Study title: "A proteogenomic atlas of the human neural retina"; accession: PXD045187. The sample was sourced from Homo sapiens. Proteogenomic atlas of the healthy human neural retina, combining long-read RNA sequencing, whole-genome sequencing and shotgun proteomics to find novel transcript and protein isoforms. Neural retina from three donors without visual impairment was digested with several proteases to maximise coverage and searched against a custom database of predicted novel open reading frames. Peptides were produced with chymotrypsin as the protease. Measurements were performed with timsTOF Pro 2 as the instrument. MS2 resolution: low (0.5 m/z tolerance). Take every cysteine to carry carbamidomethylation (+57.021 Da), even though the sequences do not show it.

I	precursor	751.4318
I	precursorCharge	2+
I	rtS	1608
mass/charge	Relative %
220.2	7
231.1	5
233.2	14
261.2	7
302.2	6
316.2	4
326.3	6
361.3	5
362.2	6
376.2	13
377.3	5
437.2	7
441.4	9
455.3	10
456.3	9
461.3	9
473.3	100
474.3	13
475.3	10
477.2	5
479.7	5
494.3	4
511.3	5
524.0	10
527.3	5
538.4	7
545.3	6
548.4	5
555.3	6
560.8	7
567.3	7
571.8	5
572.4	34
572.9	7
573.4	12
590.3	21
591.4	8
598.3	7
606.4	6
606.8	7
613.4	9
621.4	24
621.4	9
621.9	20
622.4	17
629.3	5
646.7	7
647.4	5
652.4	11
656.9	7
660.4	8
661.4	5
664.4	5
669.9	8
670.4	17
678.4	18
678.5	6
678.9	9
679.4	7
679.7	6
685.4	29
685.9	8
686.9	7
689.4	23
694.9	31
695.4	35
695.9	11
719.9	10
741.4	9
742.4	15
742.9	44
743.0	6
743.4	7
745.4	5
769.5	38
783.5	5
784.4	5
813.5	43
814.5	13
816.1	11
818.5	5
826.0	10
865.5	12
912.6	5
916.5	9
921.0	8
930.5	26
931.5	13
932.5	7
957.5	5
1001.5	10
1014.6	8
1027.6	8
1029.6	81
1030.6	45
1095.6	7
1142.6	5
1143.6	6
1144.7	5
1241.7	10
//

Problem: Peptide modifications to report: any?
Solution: No, there is none to report.

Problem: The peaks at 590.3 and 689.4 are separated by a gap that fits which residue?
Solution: The two peaks differ by 99.1; this matches valine (V), residue mass 99.1.

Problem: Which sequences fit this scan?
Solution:
#1 IFVDDVKLVPKTQ - 0.99

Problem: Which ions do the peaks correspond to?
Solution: {"y4": 473.3, "b9": 1029.6, "b9+i": 1030.6, "y7": 813.5, "y5": 572.4, "y12^2": 694.9, "y6": 685.4, "b8": 930.5, "y11^2": 621.4, "b6": 689.4, "b5": 590.3, "b12^2": 678.4, "p-H2O^2": 742.4, "a2": 233.2, "y4+i": 474.3, "y7+i": 814.5, "y3": 376.2, "b8+i": 931.5, "y4-H2O": 455.3, "y11": 1241.7, "b4": 475.3, "y9": 1027.6, "b5+i": 591.4, "b2": 261.2, "y5-NH3": 555.3, "y10^2": 571.8, "y2-NH3": 231.1, "y10": 1142.6, "y3+i": 377.3}